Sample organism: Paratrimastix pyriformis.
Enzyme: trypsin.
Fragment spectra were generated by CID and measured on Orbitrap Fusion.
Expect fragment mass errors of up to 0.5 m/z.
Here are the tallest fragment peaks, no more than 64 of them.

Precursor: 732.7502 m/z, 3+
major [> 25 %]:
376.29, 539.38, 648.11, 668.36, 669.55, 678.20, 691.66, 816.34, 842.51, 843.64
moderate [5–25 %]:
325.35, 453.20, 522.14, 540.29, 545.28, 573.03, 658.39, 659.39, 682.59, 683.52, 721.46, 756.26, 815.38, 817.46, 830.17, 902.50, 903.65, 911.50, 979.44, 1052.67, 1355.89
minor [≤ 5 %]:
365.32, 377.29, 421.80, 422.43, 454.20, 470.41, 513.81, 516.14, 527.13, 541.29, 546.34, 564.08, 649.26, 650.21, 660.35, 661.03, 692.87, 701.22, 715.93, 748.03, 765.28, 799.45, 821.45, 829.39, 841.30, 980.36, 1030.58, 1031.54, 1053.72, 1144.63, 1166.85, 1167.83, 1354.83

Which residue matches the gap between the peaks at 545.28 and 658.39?
A gap of 113.11 fits leucine or isoleucine (L/I), residue mass 113.08.

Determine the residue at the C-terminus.
K, that is, lysine.

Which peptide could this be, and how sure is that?
1. (+229.16)-SLDIALPLNQSFEYK(+229.16)	99%

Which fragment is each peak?
842.51	b6
678.20	y9++
843.64	b6 iso1
648.11	b10++
691.66	b11++
539.38	y2
376.29	y1
668.36	y3
902.50	y5
815.38	y4
658.39	b4
540.29	y2 iso1
903.65	y5 iso1
682.59	b11-H2O++
573.03	y7++
1052.67	b8
545.28	b3
659.39	b4 iso1
377.29	y1 iso1
1053.72	b8 iso1
1354.83	y9
1030.58	y6
470.41	b7++
1144.63	y7
546.34	b3 iso1
1031.54	y6 iso1

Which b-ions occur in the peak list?
b3, b4, b6, b7, b8, b10 and b11.

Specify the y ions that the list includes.
y1, y2, y3, y4, y5, y6, y7 and y9.

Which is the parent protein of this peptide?
4-alpha-glucanotransferase (PAPYR_1866, A0ABQ8UTR8), residues 97 to 111.

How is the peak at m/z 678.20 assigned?
At m/z 678.20 the ion is y9++, which denotes the last 9 residues (PLNQSFEYK), charge 2+.